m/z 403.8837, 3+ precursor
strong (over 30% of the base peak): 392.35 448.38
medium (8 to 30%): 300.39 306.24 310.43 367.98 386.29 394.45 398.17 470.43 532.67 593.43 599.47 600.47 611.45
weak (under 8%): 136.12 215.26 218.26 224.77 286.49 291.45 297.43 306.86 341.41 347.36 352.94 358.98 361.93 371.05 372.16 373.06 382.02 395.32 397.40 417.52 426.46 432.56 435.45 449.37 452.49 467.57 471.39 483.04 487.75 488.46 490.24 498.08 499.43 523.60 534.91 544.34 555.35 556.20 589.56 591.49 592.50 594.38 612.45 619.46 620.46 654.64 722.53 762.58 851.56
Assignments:
* 448.38 = y4
* 398.17 = parent-H2O³⁺
* 599.47 = b5
* 611.45 = y5
* 470.43 = b4
* 306.24 = y5²⁺
* 532.67 = b9²⁺ or y9-H2O²⁺
* 600.47 = b5 13C
* 300.39 = b5²⁺
* 593.43 = y5-H2O
* 612.45 = y5 13C
* 449.37 = y4 13C
* 347.36 = y3
* 471.39 = b4 13C
* 341.41 = b3
* 136.12 = Y immonium
* 762.58 = b6
* 218.26 = y2
Possible sequences:
#1 KVLEEYTEAK - 0.99
PTMs: none; Bond coverage: 6 of 9; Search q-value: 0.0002; Order taken from the database: K1-L3, A9-K10

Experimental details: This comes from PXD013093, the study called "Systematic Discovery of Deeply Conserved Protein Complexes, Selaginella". The sample under study is from Selaginella moellendorffii. Sample details: run type: fraction series; material: green tissue; extract: native protein extract, size exclusion chromatography; fraction: SEC fraction 23. Enzymatic digestion was performed using trypsin. Spectrometer: Orbitrap Fusion Lumos. Expect fragment mass errors of up to 0.5 m/z.